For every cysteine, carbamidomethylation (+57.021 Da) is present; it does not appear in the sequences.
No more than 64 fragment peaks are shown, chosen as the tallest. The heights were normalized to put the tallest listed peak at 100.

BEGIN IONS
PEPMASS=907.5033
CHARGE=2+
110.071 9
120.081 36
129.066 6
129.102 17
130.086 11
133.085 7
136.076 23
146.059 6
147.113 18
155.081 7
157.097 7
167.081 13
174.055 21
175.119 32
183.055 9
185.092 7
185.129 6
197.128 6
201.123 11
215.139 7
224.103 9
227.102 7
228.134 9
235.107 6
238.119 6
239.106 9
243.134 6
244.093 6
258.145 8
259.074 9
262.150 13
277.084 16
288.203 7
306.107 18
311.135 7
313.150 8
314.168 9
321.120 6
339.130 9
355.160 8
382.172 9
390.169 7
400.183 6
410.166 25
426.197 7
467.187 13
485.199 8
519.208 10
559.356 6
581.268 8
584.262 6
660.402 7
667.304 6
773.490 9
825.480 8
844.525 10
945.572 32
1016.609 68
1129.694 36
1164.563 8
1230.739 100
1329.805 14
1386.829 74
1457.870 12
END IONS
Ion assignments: {"129.066": "int(AG)", "129.102": "int(GV-CO)", "155.081": "int(GP)", "157.097": "int(GV)", "167.081": "int(PS-H2O)", "175.119": "y1", "185.092": "int(PS)", "185.129": "int(IA)", "197.128": "int(TI-H2O)", "201.123": "int(VT)", "215.139": "int(TI)", "228.134": "int(AGV)", "258.145": "int(GVT)", "288.203": "y2", "313.150": "int(GPSA)", "339.130": "b4-H2O", "410.166": "b5-H2O", "467.187": "b6-H2O", "485.199": "b6", "559.356": "y5", "584.262": "b7", "660.402": "y6", "667.304": "b8-H2O", "773.490": "y7", "844.525": "y8", "945.572": "y9", "1016.609": "y10", "1129.694": "y11", "1230.739": "y12", "1329.805": "y13", "1386.829": "y14", "1457.870": "y15"}
Rank 1: DGPSAGVTIATALTSLALR
How sure: 99%
Modified residues: none
Chemical formula: C78H136N22O27
Precursor mass error: -1.4 ppm
Share of listed intensity explained: 63%
Observed mass: 1812.992 Da

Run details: The study's record names Spodoptera frugiperda and Trichoplusia ni. Sample details: strain: Sf21; material: cells; extract: tryptic peptides, high pH reversed-phase prefractionated; method: MaxQuant Andromeda peak list, HCD FTMS. Digestion of the proteins employed trypsin. Where isotope peaks gave a fragment's charge, it was converted to its singly charged m/z.